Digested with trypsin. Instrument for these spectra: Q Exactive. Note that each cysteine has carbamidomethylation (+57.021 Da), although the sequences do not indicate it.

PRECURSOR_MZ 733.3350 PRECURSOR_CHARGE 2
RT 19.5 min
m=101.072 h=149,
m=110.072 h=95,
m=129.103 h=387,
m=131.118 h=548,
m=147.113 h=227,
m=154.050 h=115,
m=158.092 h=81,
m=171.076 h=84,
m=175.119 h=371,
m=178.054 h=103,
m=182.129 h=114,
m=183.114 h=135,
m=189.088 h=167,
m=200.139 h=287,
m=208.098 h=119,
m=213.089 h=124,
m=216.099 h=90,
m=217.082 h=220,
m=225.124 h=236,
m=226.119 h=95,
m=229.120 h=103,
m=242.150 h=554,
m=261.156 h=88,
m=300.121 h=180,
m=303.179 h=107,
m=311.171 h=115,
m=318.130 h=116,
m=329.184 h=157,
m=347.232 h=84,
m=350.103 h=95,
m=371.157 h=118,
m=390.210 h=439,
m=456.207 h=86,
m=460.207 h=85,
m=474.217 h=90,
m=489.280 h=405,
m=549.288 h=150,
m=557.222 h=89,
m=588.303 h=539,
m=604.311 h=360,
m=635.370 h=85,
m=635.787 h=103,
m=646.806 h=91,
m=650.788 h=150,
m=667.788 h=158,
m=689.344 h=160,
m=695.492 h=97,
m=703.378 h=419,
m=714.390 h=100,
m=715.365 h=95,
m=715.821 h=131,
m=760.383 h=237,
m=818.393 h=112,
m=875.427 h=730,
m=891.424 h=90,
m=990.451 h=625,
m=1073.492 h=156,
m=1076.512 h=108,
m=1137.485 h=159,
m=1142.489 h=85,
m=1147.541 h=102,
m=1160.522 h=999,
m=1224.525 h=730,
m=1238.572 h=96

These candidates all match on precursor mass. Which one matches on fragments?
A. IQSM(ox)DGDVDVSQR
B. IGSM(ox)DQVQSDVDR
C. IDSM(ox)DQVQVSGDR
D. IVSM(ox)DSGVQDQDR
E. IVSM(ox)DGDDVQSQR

Option: A; peptide: IQSM(ox)DGDVDVSQR. Compare the matched b and y ions: 13 for A, 2 for B, 3 for C, 1 for D and 3 for E.

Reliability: 99%
Fragment assignments:
* 175.12 = y1 +R
* 303.18 = y2 +Q
* 390.21 = y3 +S
* 489.28 = y4 +V
* 604.31 = y5 +D
* 703.38 = y6 +V
* 818.39 = y7 +D
* 875.43 = y8 +G
* 990.45 = y9 +D
* 1137.49 = y10 +M(ox)
* 1224.53 = y11 +S
* 242.15 = b2 +IQ
* 329.18 = b3 +S
* 158.09 = y1-NH3
* 1073.49 = y10-CH4SO
* 1160.52 = y11-CH4SO
* 667.79 = y12-H2O^2
* 225.12 = b2-NH3
* 311.17 = b3-H2O
* 216.10 = QS internal
* 350.10 = SM(ox)D internal
* 101.07 = immonium Q